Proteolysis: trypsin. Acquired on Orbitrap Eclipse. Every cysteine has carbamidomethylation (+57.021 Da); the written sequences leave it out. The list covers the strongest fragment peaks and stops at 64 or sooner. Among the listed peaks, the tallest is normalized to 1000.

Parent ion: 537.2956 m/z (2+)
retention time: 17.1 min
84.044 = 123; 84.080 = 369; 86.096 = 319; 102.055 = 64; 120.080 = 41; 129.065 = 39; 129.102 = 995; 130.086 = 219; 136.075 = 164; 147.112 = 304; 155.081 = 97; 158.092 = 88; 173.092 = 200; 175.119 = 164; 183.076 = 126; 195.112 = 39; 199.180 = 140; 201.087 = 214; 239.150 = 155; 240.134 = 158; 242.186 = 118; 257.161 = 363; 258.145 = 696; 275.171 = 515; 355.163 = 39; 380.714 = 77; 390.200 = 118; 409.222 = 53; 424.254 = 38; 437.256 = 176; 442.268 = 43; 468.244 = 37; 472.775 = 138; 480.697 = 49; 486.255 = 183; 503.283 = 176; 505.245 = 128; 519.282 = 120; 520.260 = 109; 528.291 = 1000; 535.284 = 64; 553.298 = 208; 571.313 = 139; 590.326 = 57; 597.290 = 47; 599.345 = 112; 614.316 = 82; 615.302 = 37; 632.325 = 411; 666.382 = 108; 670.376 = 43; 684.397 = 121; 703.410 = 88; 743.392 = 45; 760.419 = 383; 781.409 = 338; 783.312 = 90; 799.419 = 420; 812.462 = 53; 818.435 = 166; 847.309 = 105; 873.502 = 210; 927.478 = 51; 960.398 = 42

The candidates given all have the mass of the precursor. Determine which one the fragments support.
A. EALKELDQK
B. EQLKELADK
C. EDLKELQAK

Best fit: A

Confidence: 99%
Assignments:
- y1 +K, 147.112
- y2 +Q, 275.171
- y3 +D, 390.200
- y4 +L, 503.283
- y5 +E, 632.325
- y6 +K, 760.419
- y6^2, 380.714
- y7 +L, 873.502
- y7^2, 437.256
- y8^2 +A, 472.775
- b2 +EA, 201.087
- b4 +LK, 442.268
- b5 +E, 571.313
- b6 +L, 684.397
- b7 +D, 799.419
- b8 +Q, 927.478
- y1-18, 129.102
- y1-17, 130.086
- y2-18, 257.161
- y2-17, 258.145
- y4-17, 486.255
- y5-18, 614.316
- y5-17, 615.302
- y6-17, 743.392
- b2-18, 183.076
- b4-18, 424.254
- b5-18, 553.298
- b6-18, 666.382
- b7-18, 781.409
- a1, 102.055
- a2, 173.092
- precursor-18^2, 528.291
- internal LK, 242.186
- immonium E-18, 84.044
- immonium K-17, 84.080
- immonium L/I, 86.096
Likely co-fragmented peptide: VRDISIQSR, 2+, precursor 537.31. Ions: y1 175.119, y5 590.326, y6 703.410, b7 812.462, y7 818.435